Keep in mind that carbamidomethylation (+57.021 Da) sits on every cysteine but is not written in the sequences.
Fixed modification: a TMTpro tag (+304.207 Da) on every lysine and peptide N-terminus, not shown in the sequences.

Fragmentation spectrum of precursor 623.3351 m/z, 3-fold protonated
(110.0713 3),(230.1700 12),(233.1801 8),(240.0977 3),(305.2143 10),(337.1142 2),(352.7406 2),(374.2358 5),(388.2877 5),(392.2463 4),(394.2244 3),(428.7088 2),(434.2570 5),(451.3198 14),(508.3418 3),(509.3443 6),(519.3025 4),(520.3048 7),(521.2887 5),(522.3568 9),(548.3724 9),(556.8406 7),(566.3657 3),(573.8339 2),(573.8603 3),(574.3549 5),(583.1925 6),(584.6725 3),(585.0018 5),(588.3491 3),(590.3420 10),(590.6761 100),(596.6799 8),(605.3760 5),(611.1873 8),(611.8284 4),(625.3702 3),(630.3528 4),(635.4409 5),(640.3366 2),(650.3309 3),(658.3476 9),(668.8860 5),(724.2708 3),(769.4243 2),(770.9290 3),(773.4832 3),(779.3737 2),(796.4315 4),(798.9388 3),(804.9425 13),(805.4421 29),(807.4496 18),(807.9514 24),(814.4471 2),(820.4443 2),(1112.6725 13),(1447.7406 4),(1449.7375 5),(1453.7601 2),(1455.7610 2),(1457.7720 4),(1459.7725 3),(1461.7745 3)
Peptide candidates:
  ESHPS[Phospho]LERPK, 99%
Mods: phosphorylation on S5; Matched intensity: 42%; Backbone bonds with an ion: 6 of 9; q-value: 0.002; Source protein: Glutamate-rich protein 5 (Erich5, Q8K0S2); Residues: 58-67; Taxon: Mus musculus; Measured neutral mass: 1866.983 Da; Order taken from the database: P4-E7
Fragment annotation:
| m/z | ion |
|---|---|
| 110.0713 | immonium H |
| 305.2143 | cleaved tag |
| 352.7406 | y3²⁺ |
| 434.2570 | b1 |
| 451.3198 | y1 |
| 521.2887 | b2 |
| 548.3724 | y2 |
| 556.8406 | y7-H3PO4²⁺ |
| 590.6761 | prec-H3PO4³⁺ |
| 611.8284 | b8-H3PO4²⁺ |
| 625.3702 | y8-H3PO4²⁺ |
| 630.3528 | a3 |
| 640.3366 | b3-H2O |
| 658.3476 | b3 |
| 668.8860 | y9-H3PO4²⁺ |
| 1112.6725 | y7-H3PO4 |

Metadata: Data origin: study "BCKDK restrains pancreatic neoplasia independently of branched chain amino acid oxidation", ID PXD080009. This one is from Mus musculus. The sample: material: pancreas tissue; extract: phosphopeptide enrichment (Fe-NTA). Digest: trypsin. Acquisition details: instrument Orbitrap Fusion Lumos, fragmentation HCD.